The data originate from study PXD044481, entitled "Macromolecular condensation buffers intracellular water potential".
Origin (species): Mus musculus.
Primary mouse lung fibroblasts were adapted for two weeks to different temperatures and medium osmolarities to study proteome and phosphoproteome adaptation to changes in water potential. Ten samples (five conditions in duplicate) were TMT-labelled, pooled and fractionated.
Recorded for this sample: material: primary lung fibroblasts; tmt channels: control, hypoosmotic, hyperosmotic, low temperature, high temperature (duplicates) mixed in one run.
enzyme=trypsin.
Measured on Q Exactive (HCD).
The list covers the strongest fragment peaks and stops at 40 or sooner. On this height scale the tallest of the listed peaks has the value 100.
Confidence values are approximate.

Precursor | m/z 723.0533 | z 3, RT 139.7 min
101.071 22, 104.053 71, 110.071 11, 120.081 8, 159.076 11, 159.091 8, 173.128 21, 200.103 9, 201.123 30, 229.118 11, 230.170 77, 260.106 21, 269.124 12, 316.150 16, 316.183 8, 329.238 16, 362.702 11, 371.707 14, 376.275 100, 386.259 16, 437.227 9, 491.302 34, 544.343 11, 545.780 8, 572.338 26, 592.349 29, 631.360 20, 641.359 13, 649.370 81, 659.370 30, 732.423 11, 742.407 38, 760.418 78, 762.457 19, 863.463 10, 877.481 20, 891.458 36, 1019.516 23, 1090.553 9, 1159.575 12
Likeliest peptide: (+229.16)-VGWSTMQASLDLGTDK(+229.16)
ID confidence: 99%
Formula: C89[13C]8H157N21[15N]2O30S
Mass error: -0.7 ppm
Share of listed intensity explained: 93%
Bond coverage: 14 of 15
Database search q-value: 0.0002
Source protein: ATP-dependent RNA helicase DDX1 (Ddx1, Q91VR5)
Protein's organism: Mus musculus
Marked peaks: 376.275 y1; 649.370 y4; 760.418 b5; 230.170 intact tag; 104.053 Imm-M; 742.407 b5-H2O; 891.458 b6; 491.302 y2; 201.123 internal SL; 659.370 b4; 592.349 y3; 572.338 b3; 1019.516 b7; 101.071 Imm-Q; 173.128 internal SL-CO; 260.106 internal MQ; 877.481 y6; 631.360 y4-H2O; 762.457 y5; 329.238 b1; 316.150 internal SLD; 386.259 b2; 641.359 b4-H2O; 1159.575 b9-H2O; 732.423 a5; 159.076 internal AS; 229.118 internal LD; 544.343 a3; 863.463 a6; 1090.553 b8; 200.103 internal QA; 316.183 y4-H2O^2; 159.091 Imm-W